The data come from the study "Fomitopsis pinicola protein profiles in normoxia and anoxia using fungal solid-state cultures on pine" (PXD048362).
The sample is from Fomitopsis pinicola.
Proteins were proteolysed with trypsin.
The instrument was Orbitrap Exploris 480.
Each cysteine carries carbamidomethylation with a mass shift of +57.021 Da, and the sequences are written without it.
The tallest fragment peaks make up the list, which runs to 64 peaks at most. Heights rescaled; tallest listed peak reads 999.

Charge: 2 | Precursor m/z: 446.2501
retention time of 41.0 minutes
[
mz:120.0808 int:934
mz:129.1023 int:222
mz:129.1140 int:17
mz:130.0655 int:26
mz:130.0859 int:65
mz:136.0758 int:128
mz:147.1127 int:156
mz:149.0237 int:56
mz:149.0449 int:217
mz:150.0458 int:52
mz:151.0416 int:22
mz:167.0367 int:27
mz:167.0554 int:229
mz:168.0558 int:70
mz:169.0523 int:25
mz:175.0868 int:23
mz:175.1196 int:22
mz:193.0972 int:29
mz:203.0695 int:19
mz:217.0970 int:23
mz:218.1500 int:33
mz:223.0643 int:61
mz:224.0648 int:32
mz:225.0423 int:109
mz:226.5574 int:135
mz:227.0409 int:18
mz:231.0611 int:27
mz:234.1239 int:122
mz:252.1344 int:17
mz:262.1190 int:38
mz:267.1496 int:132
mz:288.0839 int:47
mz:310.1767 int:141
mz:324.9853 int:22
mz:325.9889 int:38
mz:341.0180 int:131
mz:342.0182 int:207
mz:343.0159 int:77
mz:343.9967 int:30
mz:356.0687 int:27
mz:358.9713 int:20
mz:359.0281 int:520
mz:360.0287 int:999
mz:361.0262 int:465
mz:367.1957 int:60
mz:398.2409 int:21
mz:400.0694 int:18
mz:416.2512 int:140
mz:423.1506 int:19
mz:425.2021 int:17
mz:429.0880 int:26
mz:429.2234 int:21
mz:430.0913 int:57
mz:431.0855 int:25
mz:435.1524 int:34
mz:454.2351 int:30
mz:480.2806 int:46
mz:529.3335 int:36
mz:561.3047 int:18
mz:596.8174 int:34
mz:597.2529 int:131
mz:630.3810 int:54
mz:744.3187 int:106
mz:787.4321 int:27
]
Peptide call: NFTLPTAK (98%)
Chemical formula: C41H66N10O12
Theoretical neutral mass: 890.4862 Da
Precursor error: -0.6 ppm
Bond coverage: 5 of 7
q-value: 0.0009
Neutral mass: 890.486 Da
Order not fixed by the main ion series: N1-F2, P5-T6
Fragment assignments: 120.0808 -> imm(F), 129.1023 -> y1-H2O, 147.1127 -> y1, 416.2512 -> y4, 234.1239 -> a2, 130.0859 -> y1-NH3, 630.3810 -> y6, 262.1190 -> b2, 529.3335 -> y5, 218.1500 -> y2, 398.2409 -> y4-H2O